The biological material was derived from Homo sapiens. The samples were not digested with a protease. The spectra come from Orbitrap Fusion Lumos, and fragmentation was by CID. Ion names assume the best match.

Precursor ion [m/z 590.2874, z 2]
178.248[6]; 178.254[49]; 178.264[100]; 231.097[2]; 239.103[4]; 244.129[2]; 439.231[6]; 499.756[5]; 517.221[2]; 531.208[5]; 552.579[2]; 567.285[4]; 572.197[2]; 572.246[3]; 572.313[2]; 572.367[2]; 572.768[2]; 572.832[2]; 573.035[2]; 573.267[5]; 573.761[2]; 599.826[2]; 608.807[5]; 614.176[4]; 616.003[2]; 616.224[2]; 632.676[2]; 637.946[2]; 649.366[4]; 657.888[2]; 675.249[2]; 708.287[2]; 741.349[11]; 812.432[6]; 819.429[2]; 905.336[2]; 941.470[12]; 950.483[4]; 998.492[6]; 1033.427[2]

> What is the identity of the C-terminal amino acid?
Residue: tyrosine (Y).

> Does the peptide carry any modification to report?
No, nothing to report.

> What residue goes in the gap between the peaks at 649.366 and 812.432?
Observed difference: 163.066. Matching residue: tyrosine (Y). Residue mass: 163.063.

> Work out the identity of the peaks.
* 239.10 = y2+
* 439.23 = b4+
* 499.76 = b9++
* 531.21 = y4+
* 649.37 = b6+
* 741.35 = y6+
* 812.43 = b7+
* 941.47 = b8+
* 998.49 = b9+

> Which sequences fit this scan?
THTVPIYEGY, probability 99%

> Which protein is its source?
Actin, cytoplasmic 2 (ACTG1, P63261), residues 160 to 169; the same sequence is also encoded elsewhere (other genes: 1).

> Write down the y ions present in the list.
y2, y4 and y6.

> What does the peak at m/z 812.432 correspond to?
m/z 812.432, ion b7+, the first 7 residues (THTVPIY), charge 1+.